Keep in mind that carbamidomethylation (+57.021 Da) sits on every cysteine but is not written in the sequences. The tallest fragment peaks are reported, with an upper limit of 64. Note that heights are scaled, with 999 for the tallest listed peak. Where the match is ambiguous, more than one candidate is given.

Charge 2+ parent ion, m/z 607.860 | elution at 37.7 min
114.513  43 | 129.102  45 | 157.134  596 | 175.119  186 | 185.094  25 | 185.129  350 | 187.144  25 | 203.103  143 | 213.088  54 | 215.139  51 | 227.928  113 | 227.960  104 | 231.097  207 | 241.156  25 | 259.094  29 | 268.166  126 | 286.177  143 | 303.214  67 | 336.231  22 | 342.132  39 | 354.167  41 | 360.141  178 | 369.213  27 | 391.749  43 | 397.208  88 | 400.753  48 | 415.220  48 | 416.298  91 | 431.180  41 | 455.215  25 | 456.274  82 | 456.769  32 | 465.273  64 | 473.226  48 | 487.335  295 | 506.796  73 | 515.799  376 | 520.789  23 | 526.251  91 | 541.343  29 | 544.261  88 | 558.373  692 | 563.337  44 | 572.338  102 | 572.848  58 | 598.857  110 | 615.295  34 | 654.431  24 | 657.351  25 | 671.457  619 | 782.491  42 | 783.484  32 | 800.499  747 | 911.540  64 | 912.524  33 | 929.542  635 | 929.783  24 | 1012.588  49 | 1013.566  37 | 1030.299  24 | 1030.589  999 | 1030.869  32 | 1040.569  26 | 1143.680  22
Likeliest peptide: ALTEELAALKR, probability 0.99
Modified residues: none; Monoisotopic mass: 1213.7030 Da; Explained intensity: 91%; Backbone bonds with an ion: 10 of 10; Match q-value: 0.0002; Taxon: Heterocephalus glaber; Stretches of unproven order: none
Peak annotations:
* 175.119 = y1
* 303.214 = y2
* 416.298 = y3
* 487.335 = y4
* 558.373 = y5
* 671.457 = y6
* 336.231 = y6++
* 800.499 = y7
* 400.753 = y7++
* 929.542 = y8
* 465.273 = y8++
* 1030.589 = y9
* 515.799 = y9++
* 1143.680 = y10
* 572.338 = y10++
* 185.129 = b2
* 286.177 = b3
* 415.220 = b4
* 544.261 = b5
* 657.351 = b6
* 541.343 = y5-NH3
* 654.431 = y6-NH3
* 782.491 = y7-H2O
* 391.749 = y7-H2O++
* 911.540 = y8-H2O
* 456.274 = y8-H2O++
* 1012.588 = y9-H2O
* 1013.566 = y9-NH3
* 506.796 = y9-H2O++
* 563.337 = y10-H2O++
* 268.166 = b3-H2O
* 397.208 = b4-H2O
* 526.251 = b5-H2O
* 157.134 = a2
* 598.857 = precursor-H2O++
* 187.144 = int LT-CO
* 203.103 = int TE-CO
* 213.088 = int TE-H2O
* 215.139 = int LT
* 231.097 = int TE
* 259.094 = int EE
* 342.132 = int TEE-H2O
* 360.141 = int TEE
* 473.226 = int LTEE

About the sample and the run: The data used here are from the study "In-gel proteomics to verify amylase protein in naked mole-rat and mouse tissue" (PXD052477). Species listed for the study: Mus musculus and Heterocephalus glaber. The study asks how naked mole-rat hearts handle glycogen under anoxia and whether amylase protein is present in naked mole-rat and mouse organs. Heart, liver and brain homogenates from both species were separated by SDS-PAGE, and bands in the expected amylase size ranges were excised and analysed by proteomics to verify amylase. Recorded for this sample: extract: in-gel tryptic digest. Digested with trypsin. Measured on Orbitrap Exploris 480 (HCD).